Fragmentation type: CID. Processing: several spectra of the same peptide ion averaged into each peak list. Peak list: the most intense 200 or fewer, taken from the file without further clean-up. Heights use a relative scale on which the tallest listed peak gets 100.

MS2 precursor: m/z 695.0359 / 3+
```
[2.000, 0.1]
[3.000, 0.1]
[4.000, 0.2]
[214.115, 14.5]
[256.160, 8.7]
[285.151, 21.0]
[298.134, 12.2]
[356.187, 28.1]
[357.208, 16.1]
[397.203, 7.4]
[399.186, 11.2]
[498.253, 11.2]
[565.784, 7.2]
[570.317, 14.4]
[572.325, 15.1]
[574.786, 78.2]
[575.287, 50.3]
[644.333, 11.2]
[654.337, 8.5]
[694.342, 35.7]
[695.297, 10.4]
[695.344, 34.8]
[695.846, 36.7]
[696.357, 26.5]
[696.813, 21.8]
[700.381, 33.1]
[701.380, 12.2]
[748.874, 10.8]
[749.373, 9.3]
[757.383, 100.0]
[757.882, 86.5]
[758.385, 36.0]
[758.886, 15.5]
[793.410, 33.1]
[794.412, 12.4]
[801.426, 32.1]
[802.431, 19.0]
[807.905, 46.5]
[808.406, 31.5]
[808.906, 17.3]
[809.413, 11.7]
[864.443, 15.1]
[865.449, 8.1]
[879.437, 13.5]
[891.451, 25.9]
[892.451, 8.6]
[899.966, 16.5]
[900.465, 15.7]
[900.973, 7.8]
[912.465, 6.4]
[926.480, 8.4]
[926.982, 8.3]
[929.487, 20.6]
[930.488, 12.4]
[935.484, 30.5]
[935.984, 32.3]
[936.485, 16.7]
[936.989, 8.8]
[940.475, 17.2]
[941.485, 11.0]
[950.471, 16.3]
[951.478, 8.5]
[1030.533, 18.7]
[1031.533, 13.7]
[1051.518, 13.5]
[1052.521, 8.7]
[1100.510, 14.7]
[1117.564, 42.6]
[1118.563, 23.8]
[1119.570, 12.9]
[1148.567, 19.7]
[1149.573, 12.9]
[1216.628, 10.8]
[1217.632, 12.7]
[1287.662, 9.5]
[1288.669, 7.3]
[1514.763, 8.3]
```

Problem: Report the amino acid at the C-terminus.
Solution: The residue is arginine (R).

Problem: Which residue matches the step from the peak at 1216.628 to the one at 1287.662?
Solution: The spacing comes out at 71.034. That corresponds to alanine (A), residue mass 71.037.

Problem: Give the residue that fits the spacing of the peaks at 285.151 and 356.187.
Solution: For a gap of 71.036, the match is alanine (A), with residue mass 71.037.

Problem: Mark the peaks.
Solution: 214.115 -> b2+; 256.160 -> internal AAL; 285.151 -> b3+; 298.134 -> internal PEA; 356.187 -> b4+; 357.208 -> internal AALT; 397.203 -> internal PEAV; 399.186 -> internal TPEA; 570.317 -> b6+; 572.325 -> y4+; 644.333 -> y12++; 700.381 -> y6+; 701.380 -> y6+ 13C; 748.874 -> y14-NH3++; 749.373 -> y14-NH3++ 13C; 757.383 -> y14++; 757.882 -> y14++ 13C; 758.385 -> y14++ 13C2; 758.886 -> y14++ 13C3; 801.426 -> y7+; 802.431 -> y7+ 13C; 807.905 -> y15++; 808.406 -> y15++ 13C; 808.906 -> y15++ 13C2; 809.413 -> y15++ 13C3; 864.443 -> y16++; 891.451 -> y17-NH3++; 899.966 -> y17++; 900.465 -> y17++ 13C; 900.973 -> y17++ 13C2; 912.465 -> y8-NH3+; 926.480 -> y18-H2O++; 926.982 -> y18-H2O++ 13C; 929.487 -> y8+; 930.488 -> y8+ 13C; 935.484 -> y18++; 935.984 -> y18++ 13C; 936.485 -> y18++ 13C2; 936.989 -> y18++ 13C3; 1030.533 -> y9+; 1031.533 -> y9+ 13C; 1117.564 -> y10+; 1118.563 -> y10+ 13C; 1119.570 -> y10+ 13C2; 1216.628 -> y11+; 1217.632 -> y11+ 13C; 1287.662 -> y12+; 1288.669 -> y12+ 13C

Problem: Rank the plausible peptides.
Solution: NVAALTPEAVSTQTGAFLHR 99%

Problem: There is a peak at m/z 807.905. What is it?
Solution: At m/z 807.905 the ion is y15++, which denotes the last 15 residues (TPEAVSTQTGAFLHR), charge 2+.

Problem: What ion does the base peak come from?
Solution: The peak at m/z 757.383 is y14++: the last 14 residues (PEAVSTQTGAFLHR), charge 2+.